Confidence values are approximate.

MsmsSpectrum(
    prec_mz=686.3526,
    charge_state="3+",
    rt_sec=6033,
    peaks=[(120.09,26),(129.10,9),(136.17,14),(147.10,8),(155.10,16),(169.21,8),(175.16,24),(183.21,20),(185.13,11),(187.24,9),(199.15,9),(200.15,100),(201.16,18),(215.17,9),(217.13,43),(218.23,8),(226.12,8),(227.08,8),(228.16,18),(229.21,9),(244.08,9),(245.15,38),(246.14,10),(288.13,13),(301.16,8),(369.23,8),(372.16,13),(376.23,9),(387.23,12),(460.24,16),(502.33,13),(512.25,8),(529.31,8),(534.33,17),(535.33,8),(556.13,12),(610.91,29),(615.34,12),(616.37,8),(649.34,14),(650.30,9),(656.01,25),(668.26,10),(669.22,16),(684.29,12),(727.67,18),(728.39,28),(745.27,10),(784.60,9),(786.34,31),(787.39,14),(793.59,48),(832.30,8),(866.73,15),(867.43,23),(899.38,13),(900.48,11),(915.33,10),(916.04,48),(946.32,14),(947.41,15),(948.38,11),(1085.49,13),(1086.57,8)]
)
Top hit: NIPFMSGPQWLHDFVLR
Assignment confidence: almost certain
Mods: none
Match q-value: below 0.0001
Order not fixed by the main ion series: N1-I2, M5-S6, P8-Q9
Assigned peaks:
ion	m/z
F immonium	120.09
y1+	175.16
a2+	200.15
b2+	228.16
y2+	288.13
y3-H2O+	369.23
y3+	387.23
y13+++	529.31
y4+	534.33
y5+	649.34
y10++	656.01
y11++	684.29
y6+	786.34
y6+ M+1	787.39
y13++	793.59
y14++	867.43
y7+	899.38
y8+	1085.49
y8+ M+1	1086.57

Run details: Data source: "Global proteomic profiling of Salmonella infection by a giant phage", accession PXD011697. Biological source: Salmonella phage SPN3US. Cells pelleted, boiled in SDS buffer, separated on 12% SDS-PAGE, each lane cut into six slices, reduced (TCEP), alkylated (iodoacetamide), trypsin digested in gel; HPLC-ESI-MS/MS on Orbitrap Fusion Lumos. Conditions of this sample: material: cells; medium: M9CA medium with glucose. Peptides were produced with trypsin as the protease. Analysis was carried out on Orbitrap Fusion Lumos. MS2 resolution: low (0.5 m/z tolerance).